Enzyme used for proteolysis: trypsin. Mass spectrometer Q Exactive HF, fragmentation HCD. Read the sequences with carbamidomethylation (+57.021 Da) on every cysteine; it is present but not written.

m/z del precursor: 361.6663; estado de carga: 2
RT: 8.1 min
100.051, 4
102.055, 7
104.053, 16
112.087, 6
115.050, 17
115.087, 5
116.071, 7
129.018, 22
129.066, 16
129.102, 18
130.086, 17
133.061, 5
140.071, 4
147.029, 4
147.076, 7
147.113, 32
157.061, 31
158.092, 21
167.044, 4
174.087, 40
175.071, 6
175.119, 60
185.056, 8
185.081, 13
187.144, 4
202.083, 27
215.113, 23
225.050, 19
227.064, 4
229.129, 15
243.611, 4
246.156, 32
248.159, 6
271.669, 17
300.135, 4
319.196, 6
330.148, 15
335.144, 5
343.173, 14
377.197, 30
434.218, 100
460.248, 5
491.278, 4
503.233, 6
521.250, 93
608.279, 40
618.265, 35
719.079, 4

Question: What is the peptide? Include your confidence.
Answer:
  NSSGMAR: 99%

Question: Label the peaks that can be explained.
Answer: 104.053 [imm. M]; 112.087 [imm. R-NH3]; 147.076 [int. SS-CO]; 157.061 [int. SS-H2O]; 158.092 [y(1)-NH3]; 174.087 [a(2)]; 175.071 [int. SS]; 175.119 [y(1)]; 185.056 [b(2)-NH3]; 202.083 [b(2)]; 229.129 [y(2)-NH3]; 246.156 [y(2)]; 377.197 [y(3)]; 434.218 [y(4)]; 521.250 [y(5)]; 608.279 [y(6)]

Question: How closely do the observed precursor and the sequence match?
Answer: Theory gives m/z 361.6661; the error is then +0.4 ppm.

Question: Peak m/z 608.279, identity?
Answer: The annotation at m/z 608.279 is y(6), which stands for the last 6 residues (SSGMAR), charge 1+.

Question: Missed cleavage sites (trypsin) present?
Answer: Count: 0.